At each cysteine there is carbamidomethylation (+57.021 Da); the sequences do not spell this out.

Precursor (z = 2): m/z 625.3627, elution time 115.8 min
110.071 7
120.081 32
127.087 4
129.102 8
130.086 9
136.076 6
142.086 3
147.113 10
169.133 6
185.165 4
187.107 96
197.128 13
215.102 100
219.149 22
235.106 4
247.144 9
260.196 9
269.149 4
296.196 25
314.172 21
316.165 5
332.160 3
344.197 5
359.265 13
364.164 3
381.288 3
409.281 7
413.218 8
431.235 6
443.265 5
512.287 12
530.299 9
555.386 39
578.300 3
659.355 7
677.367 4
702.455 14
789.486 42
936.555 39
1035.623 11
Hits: {"DVVFSFPVVIK": 0.99}
PTMs: none | Theoretical neutral mass: 1248.7118 Da | Intensity explained: 86% | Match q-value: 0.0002
Matched peaks:
F immonium	120.08
y1-H2O	129.10
y1-NH3	130.09
y1	147.11
internal PV-CO	169.13
a2	187.11
internal PV	197.13
b2	215.10
internal VF-CO	219.15
internal FS	235.11
internal VF	247.14
y2	260.20
internal PVV	296.20
b3	314.17
internal SFP	332.16
internal FPV	344.20
y3	359.27
internal PVVI	409.28
internal FPVV	443.27
y5	555.39
y6	702.46
y7	789.49
y8	936.56
y9	1035.62

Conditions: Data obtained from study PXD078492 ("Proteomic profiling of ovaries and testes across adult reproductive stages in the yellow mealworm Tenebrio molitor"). Taxon: Tenebrio molitor. The peptides come from proteins digested with trypsin. The fragmentation method was HCD, and the measurements were made on Q Exactive HF.